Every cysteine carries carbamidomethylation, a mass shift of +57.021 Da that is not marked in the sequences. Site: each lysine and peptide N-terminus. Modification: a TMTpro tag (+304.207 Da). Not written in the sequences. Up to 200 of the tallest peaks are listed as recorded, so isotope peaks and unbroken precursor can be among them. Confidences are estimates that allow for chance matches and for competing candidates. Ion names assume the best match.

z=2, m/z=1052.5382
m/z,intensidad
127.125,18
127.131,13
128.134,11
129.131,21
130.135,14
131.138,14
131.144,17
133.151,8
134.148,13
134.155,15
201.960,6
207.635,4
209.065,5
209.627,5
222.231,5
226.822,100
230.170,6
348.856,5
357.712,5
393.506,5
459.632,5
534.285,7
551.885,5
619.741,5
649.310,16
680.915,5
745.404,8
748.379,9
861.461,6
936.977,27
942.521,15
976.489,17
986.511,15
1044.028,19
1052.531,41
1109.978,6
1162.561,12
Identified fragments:
942.521  y5+
534.285  b3+
649.310  b4+
748.379  b5+
861.461  b6+
976.489  b7+
1162.561  b9+
936.977  b12++
986.511  b13++
1044.028  p-NH3++
1052.531  p++
127.125  reporter ion
127.131  reporter ion
128.134  reporter ion
129.131  reporter ion
130.135  reporter ion
131.138  reporter ion
131.144  reporter ion
133.151  reporter ion
134.148  reporter ion
134.155  reporter ion
Top candidate: GGDDVIDADYKDVN (confidence 99%)
Precursor mass error: +0.1 ppm
Bond coverage: 8 of 13
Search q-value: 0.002
Organism: Bdellovibrio bacteriovorus

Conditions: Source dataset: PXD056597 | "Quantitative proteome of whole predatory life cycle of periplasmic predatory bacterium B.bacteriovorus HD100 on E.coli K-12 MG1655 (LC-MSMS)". The analysed material came from Bdellovibrio bacteriovorus HD100. Recorded for this sample: strain: HD100 and K-12 MG1655; material: cell pellet; genotype: wild type; medium: Ca/HEPES buffer. Protease: trypsin. Measurements were performed with Orbitrap Fusion Lumos as the instrument.